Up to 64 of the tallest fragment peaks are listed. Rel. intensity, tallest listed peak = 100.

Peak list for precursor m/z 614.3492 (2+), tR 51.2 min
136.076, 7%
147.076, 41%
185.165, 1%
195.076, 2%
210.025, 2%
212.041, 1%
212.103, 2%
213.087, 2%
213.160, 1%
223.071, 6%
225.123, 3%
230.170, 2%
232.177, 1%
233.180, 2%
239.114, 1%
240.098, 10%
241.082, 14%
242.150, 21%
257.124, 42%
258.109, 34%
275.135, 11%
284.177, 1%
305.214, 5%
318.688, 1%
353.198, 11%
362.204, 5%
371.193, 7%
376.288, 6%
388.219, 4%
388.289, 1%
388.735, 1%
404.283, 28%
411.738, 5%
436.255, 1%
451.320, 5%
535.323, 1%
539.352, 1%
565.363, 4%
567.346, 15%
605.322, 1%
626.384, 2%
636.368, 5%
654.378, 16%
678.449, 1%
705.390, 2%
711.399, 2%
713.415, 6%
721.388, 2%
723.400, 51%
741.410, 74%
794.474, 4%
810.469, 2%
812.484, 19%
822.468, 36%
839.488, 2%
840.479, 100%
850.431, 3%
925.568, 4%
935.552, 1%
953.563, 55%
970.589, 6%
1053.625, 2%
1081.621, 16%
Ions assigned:
147.076 y1
275.135 y2
388.219 y3
404.283 b1
567.346 b2
654.378 b3
741.410 b4
840.479 b5
953.563 b6
1081.621 b7
257.124 y2-H2O
258.109 y2-NH3
371.193 y3-NH3
636.368 b3-H2O
723.400 b4-H2O
822.468 b5-H2O
935.552 b6-H2O
376.288 a1
539.352 a2
626.384 a3
713.415 a4
812.484 a5
925.568 a6
1053.625 a7
185.165 int VL-CO
213.160 int VL
242.150 int LQ
136.076 imm. Y
305.214 cleaved tag
Ranked matches:
* [TMTpro]-VYSSVLQQ 99%
Modified residues: a TMTpro tag on the N-terminus
Precursor mass error: +0.6 ppm
Intensity explained: 85%
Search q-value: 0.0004
Source protein: Vacuolar fusion protein CCZ1 homolog (Ccz1, Q8C1Y8)
Location: 131-138
Taxon: Mus musculus
Measured neutral mass: 1226.684 Da
Stretches of unproven order: none

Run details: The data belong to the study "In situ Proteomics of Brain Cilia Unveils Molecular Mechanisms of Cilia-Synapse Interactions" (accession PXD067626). Sampled organism(s): Mus musculus. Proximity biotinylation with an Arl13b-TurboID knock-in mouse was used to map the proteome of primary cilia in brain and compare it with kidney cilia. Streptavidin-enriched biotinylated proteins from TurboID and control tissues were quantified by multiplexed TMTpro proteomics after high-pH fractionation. Experimental condition: extract: streptavidin-enriched biotinylated proteins; fraction: fraction 5. Cleaved with trypsin. Fragmentation was carried out by HCD.